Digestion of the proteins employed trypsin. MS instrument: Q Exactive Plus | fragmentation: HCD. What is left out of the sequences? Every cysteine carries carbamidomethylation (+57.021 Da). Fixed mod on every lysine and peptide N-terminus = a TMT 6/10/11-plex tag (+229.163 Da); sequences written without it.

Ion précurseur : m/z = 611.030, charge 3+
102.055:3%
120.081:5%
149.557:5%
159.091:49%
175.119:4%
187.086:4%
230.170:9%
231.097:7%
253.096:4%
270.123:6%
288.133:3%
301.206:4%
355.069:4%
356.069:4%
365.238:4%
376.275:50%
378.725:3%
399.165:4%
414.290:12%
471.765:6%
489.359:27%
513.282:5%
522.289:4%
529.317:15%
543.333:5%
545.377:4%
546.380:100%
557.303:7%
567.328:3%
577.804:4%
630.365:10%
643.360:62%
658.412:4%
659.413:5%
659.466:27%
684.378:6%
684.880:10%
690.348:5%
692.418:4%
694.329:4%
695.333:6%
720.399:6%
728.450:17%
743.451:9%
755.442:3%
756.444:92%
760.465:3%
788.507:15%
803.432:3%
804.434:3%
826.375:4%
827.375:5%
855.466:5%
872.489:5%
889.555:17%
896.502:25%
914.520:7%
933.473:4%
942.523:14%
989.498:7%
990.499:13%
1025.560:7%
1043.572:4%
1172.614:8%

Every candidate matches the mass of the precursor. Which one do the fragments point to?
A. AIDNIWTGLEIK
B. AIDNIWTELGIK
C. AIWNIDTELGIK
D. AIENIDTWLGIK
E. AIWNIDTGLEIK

B
Matched b and y ions per candidate: 11 for A, 14 for B, 11 for C, 8 for D and 8 for E.

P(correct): 99%
Matched peaks:
- 102.055: imm. E
- 159.091: imm. W
- 230.170: tag ion
- 231.097: internal TE
- 270.123: internal WT-H2O
- 288.133: internal WT
- 301.206: b_1
- 376.275: y_1
- 414.290: b_2
- 489.359: y_2
- 529.317: b_3
- 546.380: y_3
- 643.360: b_4
- 659.466: y_4
- 728.450: a_5
- 756.444: b_5
- 788.507: y_5
- 889.555: y_6
- 942.523: b_6
- 1025.560: b_7-H2O
- 1043.572: b_7
- 1172.614: b_8